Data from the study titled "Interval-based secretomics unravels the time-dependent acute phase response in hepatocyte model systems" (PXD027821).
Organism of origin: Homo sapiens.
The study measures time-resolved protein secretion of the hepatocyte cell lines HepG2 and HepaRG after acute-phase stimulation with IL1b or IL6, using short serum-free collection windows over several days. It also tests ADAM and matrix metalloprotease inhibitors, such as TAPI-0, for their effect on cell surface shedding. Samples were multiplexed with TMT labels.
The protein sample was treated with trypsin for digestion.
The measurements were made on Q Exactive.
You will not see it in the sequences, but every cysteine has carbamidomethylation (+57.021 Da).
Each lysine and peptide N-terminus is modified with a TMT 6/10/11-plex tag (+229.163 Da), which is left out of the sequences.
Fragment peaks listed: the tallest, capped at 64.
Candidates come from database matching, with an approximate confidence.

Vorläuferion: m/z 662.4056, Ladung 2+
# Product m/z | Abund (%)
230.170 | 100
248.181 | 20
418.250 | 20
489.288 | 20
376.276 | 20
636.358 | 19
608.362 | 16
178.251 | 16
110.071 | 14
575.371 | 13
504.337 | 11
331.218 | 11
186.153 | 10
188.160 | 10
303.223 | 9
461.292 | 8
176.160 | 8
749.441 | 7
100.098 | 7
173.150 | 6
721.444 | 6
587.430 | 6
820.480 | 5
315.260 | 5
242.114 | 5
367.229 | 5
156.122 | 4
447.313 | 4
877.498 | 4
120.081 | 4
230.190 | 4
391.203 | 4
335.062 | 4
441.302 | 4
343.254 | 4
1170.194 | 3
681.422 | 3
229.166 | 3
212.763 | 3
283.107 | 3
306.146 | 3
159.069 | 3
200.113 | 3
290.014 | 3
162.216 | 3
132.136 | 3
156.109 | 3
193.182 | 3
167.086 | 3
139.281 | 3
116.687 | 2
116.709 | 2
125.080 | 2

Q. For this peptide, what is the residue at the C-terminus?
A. The residue is lysine (K).

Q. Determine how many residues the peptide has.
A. 9 residues.

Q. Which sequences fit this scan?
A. TSAFIAGAK
ID confidence: 99%

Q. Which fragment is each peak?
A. 376.28 y1, 447.31 y2, 504.34 y3, 575.37 y4, 331.22 b1, 418.25 b2, 489.29 b3, 636.36 b4, 749.44 b5, 820.48 b6, 877.50 b7, 303.22 a1, 461.29 a3, 608.36 a4, 721.44 a5, 306.15 int(SAF), 120.08 imm F, 230.17 whole tag

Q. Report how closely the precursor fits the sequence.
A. With a calculated m/z of 662.4055, the error comes to +0.2 ppm.

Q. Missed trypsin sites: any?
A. It has none.

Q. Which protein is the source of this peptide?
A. Activating signal cointegrator 1 complex subunit 3 (ASCC3, Q8N3C0), residues 415 to 423.